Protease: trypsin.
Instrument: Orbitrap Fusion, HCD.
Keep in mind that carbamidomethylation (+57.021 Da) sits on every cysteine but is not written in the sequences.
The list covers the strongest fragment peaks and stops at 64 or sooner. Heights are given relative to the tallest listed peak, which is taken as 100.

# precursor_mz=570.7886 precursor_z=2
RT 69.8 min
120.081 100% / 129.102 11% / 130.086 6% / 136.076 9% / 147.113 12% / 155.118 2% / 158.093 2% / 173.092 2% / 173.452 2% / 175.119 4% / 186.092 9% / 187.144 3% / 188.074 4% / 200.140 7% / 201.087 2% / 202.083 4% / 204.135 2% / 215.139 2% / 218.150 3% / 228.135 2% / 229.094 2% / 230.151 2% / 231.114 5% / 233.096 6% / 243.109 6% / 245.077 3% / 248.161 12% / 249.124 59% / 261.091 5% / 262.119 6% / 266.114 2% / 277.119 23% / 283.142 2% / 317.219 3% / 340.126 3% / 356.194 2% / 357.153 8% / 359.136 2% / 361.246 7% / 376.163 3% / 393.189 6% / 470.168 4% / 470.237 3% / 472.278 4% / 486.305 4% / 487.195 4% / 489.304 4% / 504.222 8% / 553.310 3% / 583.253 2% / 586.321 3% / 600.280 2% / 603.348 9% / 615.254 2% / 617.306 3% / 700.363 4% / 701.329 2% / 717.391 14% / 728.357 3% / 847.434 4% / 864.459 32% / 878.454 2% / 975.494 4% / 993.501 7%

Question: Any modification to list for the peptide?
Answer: No.

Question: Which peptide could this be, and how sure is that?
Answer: FEFNNQLTK
Probability correct: 99%

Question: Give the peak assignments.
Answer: 120.081 [imm. F] | 129.102 [y1-H2O] | 130.086 [y1-NH3] | 147.113 [y1] | 187.144 [int(LT-CO)] | 215.139 [int(LT)] | 229.094 [int(NN)] | 230.151 [y2-H2O] | 243.109 [int(NQ)] | 248.161 [y2] | 249.124 [a2] | 262.119 [int(FN)] | 277.119 [b2] | 356.194 [int(NQL)] | 357.153 [int(NNQ)] | 361.246 [y3] | 376.163 [int(FNN)] | 470.237 [int(NNQL)] | 472.278 [y4-NH3] | 489.304 [y4] | 504.222 [int(FNNQ)] | 586.321 [y5-NH3] | 603.348 [y5] | 700.363 [y6-NH3] | 717.391 [y6] | 847.434 [y7-NH3] | 864.459 [y7] | 975.494 [y8-H2O] | 993.501 [y8]

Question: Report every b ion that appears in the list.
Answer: b2.